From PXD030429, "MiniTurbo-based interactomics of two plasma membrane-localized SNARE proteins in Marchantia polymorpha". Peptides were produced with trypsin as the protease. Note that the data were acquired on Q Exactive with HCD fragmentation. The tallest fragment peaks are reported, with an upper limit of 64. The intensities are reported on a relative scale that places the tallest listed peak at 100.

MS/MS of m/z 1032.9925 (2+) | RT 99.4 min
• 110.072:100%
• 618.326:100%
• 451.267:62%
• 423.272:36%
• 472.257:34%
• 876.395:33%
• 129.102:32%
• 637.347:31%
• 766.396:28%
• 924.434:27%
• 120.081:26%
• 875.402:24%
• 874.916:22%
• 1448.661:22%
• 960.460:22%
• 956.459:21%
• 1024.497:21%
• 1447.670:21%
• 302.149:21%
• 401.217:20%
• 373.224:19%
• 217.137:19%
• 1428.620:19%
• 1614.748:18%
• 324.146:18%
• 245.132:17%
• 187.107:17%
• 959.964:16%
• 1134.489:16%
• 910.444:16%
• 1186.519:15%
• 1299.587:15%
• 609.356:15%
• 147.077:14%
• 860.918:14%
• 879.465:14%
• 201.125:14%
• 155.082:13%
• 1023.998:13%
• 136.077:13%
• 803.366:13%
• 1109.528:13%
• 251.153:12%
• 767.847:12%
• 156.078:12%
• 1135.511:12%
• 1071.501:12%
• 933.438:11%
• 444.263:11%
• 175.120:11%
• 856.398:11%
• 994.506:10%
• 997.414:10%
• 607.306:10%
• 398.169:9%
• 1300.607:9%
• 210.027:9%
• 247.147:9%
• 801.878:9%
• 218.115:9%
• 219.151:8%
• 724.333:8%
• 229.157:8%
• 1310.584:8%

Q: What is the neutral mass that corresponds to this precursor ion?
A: Subtract 1.00728 from the m/z and multiply the result by 2: 2063.970 Da.

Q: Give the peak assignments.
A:
110.07 imm(H)
120.08 imm(F)
147.08 y1
155.08 int. PG
201.13 b2
218.12 y2
219.15 int. FV-CO
247.15 int. FV
251.15 int. IH
302.15 int. PGF
324.15 int. HW
401.22 int. PGFV
423.27 a4
451.27 b4
472.26 int. PGFVA
609.36 a5
618.33 y6
637.35 b5
724.33 b13²⁺
766.40 b6
874.92 b16²⁺
876.40 y16²⁺
879.47 b7
924.43 b17²⁺
956.46 y10
959.96 b18²⁺
960.46 b18²⁺ iso1
994.51 b8
1024.00 p-H2O²⁺
1024.50 p-NH3²⁺
1071.50 y11
1109.53 b9
1186.52 y12
1299.59 y13
1310.58 b12
1428.62 y14
1447.67 b13
1448.66 b13 iso1
1614.75 y15

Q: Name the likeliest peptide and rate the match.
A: VTIHWELDDGSGHPGFVAQ
P(correct): 0.99

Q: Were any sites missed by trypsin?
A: Missed sites: 0.

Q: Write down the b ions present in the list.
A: b2, b4, b5, b6, b7, b8, b9, b12, b13, b16, b17 and b18.

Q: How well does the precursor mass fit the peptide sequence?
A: The error is +0.2 ppm, given a calculated m/z of 1032.9923.